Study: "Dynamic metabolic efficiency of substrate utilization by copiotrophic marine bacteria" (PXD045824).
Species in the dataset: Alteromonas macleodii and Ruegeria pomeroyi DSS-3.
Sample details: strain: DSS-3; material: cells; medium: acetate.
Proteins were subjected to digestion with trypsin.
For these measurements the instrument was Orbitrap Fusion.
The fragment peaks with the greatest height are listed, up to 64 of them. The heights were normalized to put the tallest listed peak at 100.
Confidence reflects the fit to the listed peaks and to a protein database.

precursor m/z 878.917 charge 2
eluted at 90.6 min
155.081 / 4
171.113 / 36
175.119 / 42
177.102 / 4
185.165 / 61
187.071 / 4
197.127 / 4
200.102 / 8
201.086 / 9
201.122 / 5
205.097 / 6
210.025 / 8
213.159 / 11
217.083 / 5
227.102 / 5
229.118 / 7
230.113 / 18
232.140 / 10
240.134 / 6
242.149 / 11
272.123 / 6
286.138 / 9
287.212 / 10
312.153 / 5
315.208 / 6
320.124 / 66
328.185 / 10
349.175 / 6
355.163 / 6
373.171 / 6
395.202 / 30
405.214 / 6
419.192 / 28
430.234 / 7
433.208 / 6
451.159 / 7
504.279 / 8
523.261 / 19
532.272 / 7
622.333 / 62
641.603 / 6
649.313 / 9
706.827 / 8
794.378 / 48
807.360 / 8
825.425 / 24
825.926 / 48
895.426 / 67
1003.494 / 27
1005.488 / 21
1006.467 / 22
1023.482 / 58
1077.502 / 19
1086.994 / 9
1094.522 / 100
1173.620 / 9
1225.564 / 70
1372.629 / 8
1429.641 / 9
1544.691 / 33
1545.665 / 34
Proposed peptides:
* VIDGFMAQTGDVQYGR (confidence 99%)
Theoretical neutral mass: 1755.8250 Da
Matched intensity: 69%
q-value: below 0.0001
Protein: Peptidyl-prolyl cis-trans isomerase (SPO2233, Q5LR96)
Position in protein: 65-80
Organism: Ruegeria pomeroyi
Observed mass: 1755.819 Da
Order taken from the database: V1-I2, G10-D11
Fragment annotation:
* 175.119 = y1
* 232.140 = y2
* 395.202 = y3
* 523.261 = y4
* 622.333 = y5
* 794.378 = y7
* 895.426 = y8
* 1023.482 = y9
* 1094.522 = y10
* 1225.564 = y11
* 1372.629 = y12
* 1429.641 = y13
* 1544.691 = y14
* 213.159 = b2
* 328.185 = b3
* 532.272 = b5
* 1006.467 = y9-NH3
* 1077.502 = y10-NH3
* 185.165 = a2
* 504.279 = a5
* 177.102 = int GF-CO
* 200.102 = int AQ
* 201.122 = int ID-CO
* 205.097 = int GF
* 229.118 = int ID
* 230.113 = int QT
* 272.123 = int GDV
* 286.138 = int IDG
* 320.124 = int DGF
* 373.171 = int TGDV
* 433.208 = int IDGF